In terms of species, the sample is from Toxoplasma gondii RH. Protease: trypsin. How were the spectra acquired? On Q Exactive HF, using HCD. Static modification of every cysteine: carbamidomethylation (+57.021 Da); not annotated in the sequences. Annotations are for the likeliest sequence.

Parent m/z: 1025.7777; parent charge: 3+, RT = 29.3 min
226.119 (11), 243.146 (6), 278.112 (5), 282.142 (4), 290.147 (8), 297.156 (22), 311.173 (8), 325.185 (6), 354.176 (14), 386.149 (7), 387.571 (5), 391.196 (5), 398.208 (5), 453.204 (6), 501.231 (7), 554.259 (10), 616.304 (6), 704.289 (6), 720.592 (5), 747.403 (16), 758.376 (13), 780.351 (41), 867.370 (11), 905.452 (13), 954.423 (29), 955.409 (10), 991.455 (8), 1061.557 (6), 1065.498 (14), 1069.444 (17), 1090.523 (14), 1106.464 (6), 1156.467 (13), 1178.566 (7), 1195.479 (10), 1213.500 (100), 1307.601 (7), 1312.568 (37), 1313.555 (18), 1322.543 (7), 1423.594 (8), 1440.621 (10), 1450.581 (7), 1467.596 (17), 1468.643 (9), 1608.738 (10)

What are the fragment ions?
290.147,y2
453.204,y3
554.259,y4
780.351,y6
867.370,y7
954.423,y8
1069.444,y9
1156.467,y10
1213.500,y11
1312.568,y12
1440.621,y13
1608.738,y15
758.376,b8
905.452,b9
1090.523,b11
1467.596,b14
1195.479,y11-18
1423.594,y13-17
1450.581,b14-17
226.119,internal GPA
297.156,internal PAQ
311.173,internal PVN
354.176,internal GPAQ
386.149,internal CGPA

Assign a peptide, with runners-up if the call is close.
VPVNSGGFFGQCCGPAQVGSDSSPETYDR (near certain)